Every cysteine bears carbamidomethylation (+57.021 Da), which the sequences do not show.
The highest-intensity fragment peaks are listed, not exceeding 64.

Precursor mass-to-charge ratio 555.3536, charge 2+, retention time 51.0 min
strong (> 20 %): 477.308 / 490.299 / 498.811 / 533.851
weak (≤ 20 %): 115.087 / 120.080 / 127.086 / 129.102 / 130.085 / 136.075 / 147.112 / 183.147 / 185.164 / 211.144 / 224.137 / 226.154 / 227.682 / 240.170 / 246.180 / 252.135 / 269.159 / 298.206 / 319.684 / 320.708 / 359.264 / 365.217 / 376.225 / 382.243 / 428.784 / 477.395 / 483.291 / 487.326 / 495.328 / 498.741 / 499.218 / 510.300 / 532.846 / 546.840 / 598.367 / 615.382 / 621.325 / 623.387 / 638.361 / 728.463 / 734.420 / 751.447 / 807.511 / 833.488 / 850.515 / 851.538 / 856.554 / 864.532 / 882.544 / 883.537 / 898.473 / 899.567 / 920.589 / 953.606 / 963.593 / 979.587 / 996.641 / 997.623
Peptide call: [+43.0058]-IPKIQQLVK (0.75) / IPK[+43.0058]IQQLVK (0.10)
Protein match: Endoplasmic reticulum chaperone BiP (HSPA5, P11021) | Organism: Homo sapiens
Matched peaks under the best match: {"477.308": "y8 2+", "728.463": "y6", "147.112": "y1", "615.382": "y5", "751.447": "b6", "546.840": "precursor-NH3 2+", "856.554": "y7", "382.243": "b3", "953.606": "y8", "246.180": "y2", "129.102": "a1", "130.085": "y1-NH3", "734.420": "b6-NH3", "376.225": "b6 2+", "226.154": "a2", "864.532": "b7", "428.784": "y7 2+", "365.217": "b3-NH3", "487.326": "y4", "623.387": "b5", "495.328": "b4", "963.593": "b8", "359.264": "y3", "483.291": "int(IQQL)"}

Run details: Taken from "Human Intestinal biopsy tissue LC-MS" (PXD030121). The sample comes from Homo sapiens. Experimental condition: material: colon biopsy tissue; clinical group: severe ulcerative colitis; treatment: none (no infliximab history). The proteins were cleaved with trypsin. How were the spectra acquired? On Orbitrap Exploris 480, using HCD.